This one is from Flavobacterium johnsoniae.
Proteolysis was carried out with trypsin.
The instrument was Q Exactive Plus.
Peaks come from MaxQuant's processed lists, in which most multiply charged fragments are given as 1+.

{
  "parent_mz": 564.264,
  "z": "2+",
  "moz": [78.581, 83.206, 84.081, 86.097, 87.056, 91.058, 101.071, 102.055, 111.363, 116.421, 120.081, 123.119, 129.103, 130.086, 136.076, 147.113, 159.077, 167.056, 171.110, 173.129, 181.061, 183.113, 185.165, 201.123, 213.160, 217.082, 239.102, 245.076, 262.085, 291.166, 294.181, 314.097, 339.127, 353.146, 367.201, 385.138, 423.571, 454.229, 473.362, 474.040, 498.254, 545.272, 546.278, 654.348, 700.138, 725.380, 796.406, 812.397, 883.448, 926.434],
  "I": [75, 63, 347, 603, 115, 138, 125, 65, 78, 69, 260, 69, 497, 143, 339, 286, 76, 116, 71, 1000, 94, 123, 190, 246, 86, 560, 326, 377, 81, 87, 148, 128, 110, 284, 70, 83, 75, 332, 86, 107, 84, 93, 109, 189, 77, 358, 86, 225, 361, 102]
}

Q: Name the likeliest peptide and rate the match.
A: DESAASIYGSK
Confidence in the match: 0.99

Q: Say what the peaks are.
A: imm. K-NH3 (84.081); imm. L/I (86.097); imm. E (102.055); y1-H2O (129.103); y1-NH3 (130.086); imm. Y (136.076); y1 (147.113); SA internal (159.077); SI-CO internal (173.129); SI-H2O internal (183.113); SI internal (201.123); a2 (217.082); b2 (245.076); y3 (291.166); b3-H2O (314.097); b4-H2O (385.138); y4 (454.229); y6 (654.348); y7 (725.380); y9 (883.448)

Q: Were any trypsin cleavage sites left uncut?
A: No missed sites.